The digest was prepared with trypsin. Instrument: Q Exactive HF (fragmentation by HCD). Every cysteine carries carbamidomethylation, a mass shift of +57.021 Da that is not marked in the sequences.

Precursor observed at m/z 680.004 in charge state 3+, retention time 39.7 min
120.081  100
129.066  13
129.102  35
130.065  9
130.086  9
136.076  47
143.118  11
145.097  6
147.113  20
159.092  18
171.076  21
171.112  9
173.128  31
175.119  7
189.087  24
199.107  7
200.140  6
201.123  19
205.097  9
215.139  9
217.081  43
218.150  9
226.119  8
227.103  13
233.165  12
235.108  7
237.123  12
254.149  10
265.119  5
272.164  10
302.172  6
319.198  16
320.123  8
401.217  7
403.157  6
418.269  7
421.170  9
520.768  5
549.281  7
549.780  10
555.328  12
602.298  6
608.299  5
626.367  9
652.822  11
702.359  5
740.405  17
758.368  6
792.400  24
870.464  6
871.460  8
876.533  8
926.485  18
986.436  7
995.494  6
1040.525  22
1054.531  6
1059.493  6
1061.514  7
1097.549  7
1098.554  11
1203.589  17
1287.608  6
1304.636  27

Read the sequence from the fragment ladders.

Precursor record: m/z 680.004 | charge 3+ | neutral mass 2036.990 Da.

y ions in order from the C-terminus, measured from water plus a proton (19.018):
y1 147.113: +128.095 = K
y2 218.150: +71.037 = A
y3 319.198: +101.048 = T
y4 418.269: +99.071 = V
y5 555.328: +137.059 = H
y6 626.367: +71.039 = A
y7 740.405: +114.038 = N
y8 926.485: +186.080 = W
y9 1040.525: +114.040 = N
y10 1203.589: +163.064 = Y
y11 1304.636: +101.047 = T
From the final y ion to the full peptide (MH+): 733.36 = unidentified residues

Here is the b series, read from the N-terminus and starting from a proton (1.007):
b2 217.081: +216.074 = maybe D + T, or E + S; order not shown
b4 421.170: +204.089 = maybe F + G; order not shown

Given the precursor mass, the b ion at 421.170 and the y ion at 1304.636 break bonds that are 313.20 apart: unidentified residues

Reading, N- to C-terminus: (216.074 Da)(204.089 Da)(313.20 Da)TYNWNAHVTAK (unresolved stretches are given as masses).

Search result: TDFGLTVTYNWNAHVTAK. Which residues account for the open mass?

Gap 216.074 -> TD (216.075)
Gap 204.089 -> FG (204.090)
Gap 313.20 -> LTV (313.200)
Whole peptide: calculated 2036.996 Da, measured 2036.990.

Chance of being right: 99%
Annotated peaks:
120.08: Imm-F
136.08: Imm-Y
217.08: b2+
129.10: y1-H2O+
1304.64: y11+
189.09: a2+
1040.53: y9+
147.11: y1+
201.12: y2-NH3+
926.49: y8+
159.09: Imm-W
740.41: y7+
1203.59: y10+
319.20: y3+
555.33: y5+
237.12: internal TY-CO
143.12: internal GL-CO
652.82: y11++
171.11: internal GL
626.37: y6+
218.15: y2+
215.14: internal LT
205.10: internal FG
421.17: b4+
130.09: y1-NH3+
320.12: internal DFG
418.27: y4+
200.14: y2-H2O+
302.17: y3-NH3+
602.30: y10++
403.16: b4-H2O+
1287.61: y11-NH3+
702.36: y12++
520.77: y9++
265.12: internal TY